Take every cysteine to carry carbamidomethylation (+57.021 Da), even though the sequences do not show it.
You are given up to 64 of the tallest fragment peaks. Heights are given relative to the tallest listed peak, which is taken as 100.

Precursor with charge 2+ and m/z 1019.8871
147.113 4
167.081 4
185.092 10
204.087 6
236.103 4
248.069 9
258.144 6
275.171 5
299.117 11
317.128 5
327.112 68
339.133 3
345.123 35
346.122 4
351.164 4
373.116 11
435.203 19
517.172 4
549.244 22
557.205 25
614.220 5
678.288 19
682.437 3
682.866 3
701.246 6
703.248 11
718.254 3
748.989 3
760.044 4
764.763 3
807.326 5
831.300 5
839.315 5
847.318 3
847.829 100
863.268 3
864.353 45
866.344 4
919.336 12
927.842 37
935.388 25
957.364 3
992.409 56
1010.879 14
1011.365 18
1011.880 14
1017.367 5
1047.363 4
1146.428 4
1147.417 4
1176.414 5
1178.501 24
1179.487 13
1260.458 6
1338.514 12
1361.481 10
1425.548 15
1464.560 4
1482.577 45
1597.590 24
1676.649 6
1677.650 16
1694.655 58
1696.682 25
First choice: PSCPN(+0.98)GSCWGAGEENCQK
Conf.: very high
Modified residues: deamidation on N5 | Formula: C80H119N25O32S3 | Error: -0.9 ppm | Bonds covered: 16 of 17 | Organism: Homo sapiens | Neutral mass: 2037.760 Da
Marked peaks: 147.113 = y1; 275.171 = y2; 435.203 = y3; 549.244 = y4; 678.288 = y5; 807.326 = y6; 864.353 = y7; 935.388 = y8; 992.409 = y9; 1178.501 = y10; 1338.514 = y11; 1425.548 = y12; 1482.577 = y13; 1597.590 = y14; 1694.655 = y15; 847.829 = y15^2; 927.842 = y16^2; 185.092 = b2; 345.123 = b3; 557.205 = b5; 614.220 = b6; 701.246 = b7; 1047.363 = b9; 1361.481 = b13; 258.144 = y2-NH3; 847.318 = y7-NH3; 1464.560 = y13-H2O; 1676.649 = y15-H2O; 1677.650 = y15-NH3; 839.315 = y15-NH3^2; 919.336 = y16-NH3^2; 167.081 = b2-H2O; 327.112 = b3-H2O; 317.128 = a3; 1010.879 = p-H2O^2; 1011.365 = p-NH3^2; 248.069 = int(SC); 373.116 = int(CPN(+0.98)); 517.172 = int(PN(+0.98)GSC); 703.248 = int(PN(+0.98)GSCW)

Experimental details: Sample source (organism): Homo sapiens. Recorded for this sample: material: cells; genotype: EGFR T1041A; treatment: EGF; extract: EGFR immunoprecipitate; method: AP-MS, Q Exactive. How were the ions fragmented? By HCD.